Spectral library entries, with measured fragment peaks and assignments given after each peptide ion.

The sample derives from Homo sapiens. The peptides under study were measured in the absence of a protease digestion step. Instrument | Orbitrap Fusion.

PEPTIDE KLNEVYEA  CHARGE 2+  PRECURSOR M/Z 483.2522
(84.042,748);(84.081,2761) K-NH3 immonium;(86.096,580) L/I immonium;(87.055,228) N immonium;(90.055,3223) y1;(101.071,190);
(102.055,2539) E immonium;(118.086,237);(119.049,211);(120.081,190);(129.102,1387);(136.076,5317) Y immonium;
(155.082,307);(173.128,358);(183.149,358);(197.165,285);(201.087,3706) y2-H2O;(219.098,889) y2;
(224.176,214) b2-H2O;(228.135,218) LN internal;(232.129,201);(242.186,219) b2;(244.093,721) NE internal;(247.144,369);
(265.119,519) YE-CO internal;(293.114,1627) YE internal;(325.152,207) NEV-H2O internal;(339.203,196) b3-NH3;(343.162,1023) NEV internal;(356.229,265) b3;
(357.178,361) LNE internal;(364.151,226) y3-H2O;(377.256,222);(382.162,876) y3;(424.722,335);(431.188,314);
(467.262,222) b4-H2O;(468.248,272) b4-NH3;(485.272,1375) b4;(506.226,324) NEVY internal;(519.294,258);(539.320,272);
(554.048,207);(556.346,792) a5;(566.331,398) b5-H2O;(567.316,681) b5-NH3;(584.341,6021) b5;(702.384,200);
(719.409,773) a6;(729.393,334) b6-H2O;(730.380,475) b6-NH3;(734.385,578);(747.403,9536) b6;(831.405,239);
(848.434,428);(849.416,1099);(859.425,831) b7-NH3;(876.446,10000) b7;(919.501,255);(930.467,234);
(944.453,635);(947.482,779);(965.504,3328);(1106.589,322)
Reliability: secure

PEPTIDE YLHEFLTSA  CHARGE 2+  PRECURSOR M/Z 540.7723
(84.044,459) E-H2O immonium;(84.081,470);(86.097,4482) L/I immonium;(90.055,414) y1;(101.071,246);(102.055,316) E immonium;
(110.072,1300) H immonium;(118.087,375);(120.082,828) F immonium;(129.103,647);(132.103,423);(136.077,1891) Y immonium;
(159.078,329) y2-H2O;(161.093,218) TS-CO internal;(171.078,228) TS-H2O internal;(173.483,567);(177.088,2649) y2;(189.089,327) TS internal;
(197.130,227);(199.182,1675);(201.125,252);(227.177,676);(242.115,251);(249.100,246) HE-H2O internal;
(249.162,315) a2;(251.153,333) LH internal;(265.123,360);(267.111,731) HE internal;(278.137,425) y3;(380.196,285) LHE internal;
(396.170,399) HEF-H2O internal;(396.206,252) b3-H2O;(414.180,234) HEF internal;(414.218,959) b3;(482.713,555);(543.261,952) b4;
(557.243,226);(610.302,216);(672.333,343);(690.330,1124) b5;(690.397,497);(735.379,331);
(747.369,231);(785.422,726);(799.373,223);(803.415,2319) b6;(817.381,459);(833.456,338);
(838.510,234);(853.464,4663);(860.404,336);(861.445,293);(886.455,1035) b7-H2O;(904.464,3179) b7;
(948.480,601);(955.472,326);(963.499,628);(964.420,366);(973.485,1149) b8-H2O;(991.487,1649);
(1017.498,392);(1044.524,1865);(1062.535,1470);(1080.549,10000) parent
Reliability: secure

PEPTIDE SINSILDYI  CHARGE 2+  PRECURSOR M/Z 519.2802
(84.080,151);(86.096,3279) L/I immonium;(87.055,114) N immonium;(91.057,498);(132.102,1737) y1;(136.075,2153) Y immonium;
(149.045,547);(167.055,1991);(173.128,1528) a2;(173.486,222);(184.071,181);(199.181,115);
(201.123,634) b2;(202.082,197);(221.084,115);(223.063,328);(225.043,174);(227.175,116);
(229.118,138);(239.095,720);(245.186,214);(251.102,505);(279.097,231);(281.051,805);
(283.031,227);(295.165,833) y2;(297.082,165);(297.156,276) b3-H2O;(299.062,10000);(315.166,570) b3;
(326.966,120);(344.976,1733);(346.174,117);(359.028,1156);(384.188,482) b4-H2O;(392.182,168) y3-H2O;
(402.199,345) b4;(410.193,236) y3;(415.037,1956);(463.152,134);(469.278,112);(479.260,112);
(484.314,155);(497.272,740) b5-H2O;(503.108,2700);(505.267,132) y4-H2O;(515.283,466) b5;(521.119,144);
(523.276,567) y4;(543.277,174);(610.357,176) b6-H2O;(628.367,360) b6;(680.435,369);(706.342,120);
(725.385,175) b7-H2O;(743.393,1230) b7;(793.518,1478);(837.436,156) y7;(871.423,135);(878.457,115) a8;
(888.446,440) b8-H2O;(889.432,360) b8-NH3;(906.455,1344) b8;(906.600,1407)
Reliability: secure

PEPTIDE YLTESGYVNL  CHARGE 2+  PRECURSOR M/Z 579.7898
(86.096,4731) L/I immonium;(87.055,1152) N immonium;(101.071,628);(120.081,804);(132.102,4058) y1;(136.076,9946) Y immonium;
(166.086,1204);(187.108,1279);(197.129,640);(200.139,1135);(212.092,2388);(214.119,1422) VN internal;
(228.135,969) y2-H2O;(229.118,3533) y2-NH3;(231.098,891) TE internal;(242.150,1304);(243.134,807);(246.145,7725) y2;
(249.160,4092) a2;(260.161,973);(277.155,2527) b2;(308.124,1339) SGY internal;(328.188,853) y3-NH3;(345.214,1555) y3;
(360.192,724) b3-H2O;(367.202,741);(378.203,1193) b3;(391.162,837);(443.219,1149);(489.235,826) b4-H2O;
(507.246,1462) b4;(510.219,628);(520.205,1052);(538.215,677);(594.277,664) b5;(619.272,712);
(633.290,1541) b6-H2O;(651.299,1193) b6;(652.233,1025);(652.330,1255) y6;(683.269,765);(697.424,808);
(751.326,707);(768.358,735);(778.341,774);(786.367,1384) a7;(796.353,4983) b7-H2O;(799.300,2773);
(814.363,7534) b7;(847.370,601);(882.422,1837) y8;(885.437,758) a8;(895.421,5244) b8-H2O;(898.369,4993);
(913.431,10000) b8;(1009.442,797);(1009.464,1106) b9-H2O;(1010.449,2262) b9-NH3;(1027.473,7544) b9;(1028.463,7510);
(1123.537,1094);(1140.547,4272);(1157.437,1504);(1158.567,4688) parent
Reliability: secure

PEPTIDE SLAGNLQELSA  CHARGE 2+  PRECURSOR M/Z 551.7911
(84.044,642) E-H2O immonium;(84.081,312);(86.096,4977) L/I immonium;(87.055,290) N immonium;(90.055,500) y1;(101.071,247) Q immonium;
(102.055,637) E immonium;(110.071,314);(118.086,477);(120.081,412);(129.102,744);(132.102,479);
(136.075,419);(157.133,416);(159.077,430) y2-H2O;(168.138,338);(169.086,669);(173.128,3099) a2;
(173.479,925);(177.087,4426) y2;(183.113,406) b2-H2O;(201.124,2142) b2;(212.128,459);(215.140,329);
(230.139,422);(239.095,298);(243.110,322) AGN internal;(256.154,3982);(258.109,334) QE internal;(272.161,358) b3;
(321.131,420);(332.195,266);(333.203,1765);(338.499,261);(356.192,535) NLQ internal;(371.193,387) LQE internal;
(377.229,1000);(407.210,541);(419.213,455) y4;(426.198,545) b5-NH3;(430.244,10000);(443.223,538) b5;
(463.754,730);(484.252,280);(498.759,399);(539.284,406) b6-NH3;(542.253,319);(542.786,891) parent-H2O^2;
(543.278,559) parent-NH3^2;(547.272,613) y5;(556.311,698) b6;(565.170,271);(581.144,265);(667.345,496) b7-NH3;
(684.371,276) b7;(778.374,306);(779.360,316);(795.403,544) b8-H2O;(796.388,1017) b8-NH3;(813.410,3458) b8;
(908.485,1115) b9-H2O;(909.472,1497) b9-NH3;(926.495,3720) b9;(1013.527,4178) b10
Reliability: secure